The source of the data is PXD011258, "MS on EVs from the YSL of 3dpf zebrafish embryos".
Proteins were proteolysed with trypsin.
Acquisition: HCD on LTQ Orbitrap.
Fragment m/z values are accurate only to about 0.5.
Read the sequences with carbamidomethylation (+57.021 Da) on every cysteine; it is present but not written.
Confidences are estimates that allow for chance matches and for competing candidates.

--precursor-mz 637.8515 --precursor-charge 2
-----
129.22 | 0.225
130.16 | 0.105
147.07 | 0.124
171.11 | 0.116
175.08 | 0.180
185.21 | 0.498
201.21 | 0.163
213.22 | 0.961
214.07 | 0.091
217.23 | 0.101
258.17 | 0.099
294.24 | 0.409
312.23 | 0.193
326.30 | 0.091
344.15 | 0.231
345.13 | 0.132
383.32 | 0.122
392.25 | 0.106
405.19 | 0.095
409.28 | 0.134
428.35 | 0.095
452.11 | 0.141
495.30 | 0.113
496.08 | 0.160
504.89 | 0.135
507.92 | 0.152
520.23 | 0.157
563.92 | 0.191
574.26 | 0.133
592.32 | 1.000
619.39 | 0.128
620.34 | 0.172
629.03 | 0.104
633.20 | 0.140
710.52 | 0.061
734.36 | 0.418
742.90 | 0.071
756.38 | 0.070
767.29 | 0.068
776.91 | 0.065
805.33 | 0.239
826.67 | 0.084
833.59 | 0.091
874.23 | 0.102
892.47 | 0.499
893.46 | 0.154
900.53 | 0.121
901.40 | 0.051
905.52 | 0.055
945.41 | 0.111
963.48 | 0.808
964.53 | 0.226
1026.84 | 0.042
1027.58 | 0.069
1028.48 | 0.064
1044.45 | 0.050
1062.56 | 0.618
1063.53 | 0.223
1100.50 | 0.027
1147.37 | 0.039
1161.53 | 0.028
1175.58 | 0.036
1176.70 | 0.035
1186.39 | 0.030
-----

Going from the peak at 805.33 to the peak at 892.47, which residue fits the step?
gap=87.14; residue=serine (S); residue mass=87.03

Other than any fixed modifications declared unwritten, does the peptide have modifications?
Negative.

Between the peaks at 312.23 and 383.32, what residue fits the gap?
The match is alanine (A): gap 71.09, residue mass 71.04.

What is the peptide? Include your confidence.
VLVASATLDTER - 99%

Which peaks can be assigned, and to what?
175.08: y1 | 185.21: a2 | 213.22: b2 | 294.24: b3-H2O | 312.23: b3 | 383.32: b4 | 405.19: y3 | 520.23: y4 | 629.03: p-H2O++ | 633.20: y5 | 734.36: y6 | 805.33: y7 | 892.47: y8 | 893.46: y8 13C | 963.48: y9 | 964.53: y9 13C | 1044.45: y10-H2O | 1062.56: y10 | 1063.53: y10 13C | 1100.50: b11 | 1175.58: y11